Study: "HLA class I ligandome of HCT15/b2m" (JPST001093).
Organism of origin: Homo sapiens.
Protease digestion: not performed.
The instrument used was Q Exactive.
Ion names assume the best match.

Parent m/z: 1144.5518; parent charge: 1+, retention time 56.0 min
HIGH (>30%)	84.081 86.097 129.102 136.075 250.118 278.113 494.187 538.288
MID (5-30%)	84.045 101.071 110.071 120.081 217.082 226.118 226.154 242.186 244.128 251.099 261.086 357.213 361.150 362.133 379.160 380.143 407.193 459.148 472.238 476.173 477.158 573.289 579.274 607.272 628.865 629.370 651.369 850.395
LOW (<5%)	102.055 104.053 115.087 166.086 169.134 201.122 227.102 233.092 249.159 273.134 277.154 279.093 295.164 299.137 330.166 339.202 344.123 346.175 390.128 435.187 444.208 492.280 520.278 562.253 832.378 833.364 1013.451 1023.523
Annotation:
295.164,y_2
538.288,y_4
651.369,y_5
278.113,b_2
379.160,b_3
494.187,b_4
607.272,b_5
850.395,b_7
1013.451,b_8
277.154,y_2-H2O
520.278,y_4-H2O
476.173,b_4-H2O
477.158,b_4-NH3
832.378,b_7-H2O
833.364,b_7-NH3
250.118,a_2
579.274,a_5
217.082,internal TD
242.186,internal IK
244.128,internal KD
330.166,internal TDI
357.213,internal DIK
362.133,internal YTD-H2O
380.143,internal YTD
407.193,internal KDY
472.238,internal DIKD
84.081,imm(K-NH3)
86.097,imm(L/I)
136.075,imm(Y)
Sequence: NYTDIKDYL, probability 99%
PTMs: none; Molecular formula: C52H77N11O18; Monoisotopic mass: 1143.5448 Da; Precursor mass error: -0.2 ppm; Matched intensity: 60%; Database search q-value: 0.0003; Protein match: NAD-capped RNA hydrolase NUDT12 (NUDT12, Q9BQG2); Residues: 180-188; Protein's organism: Homo sapiens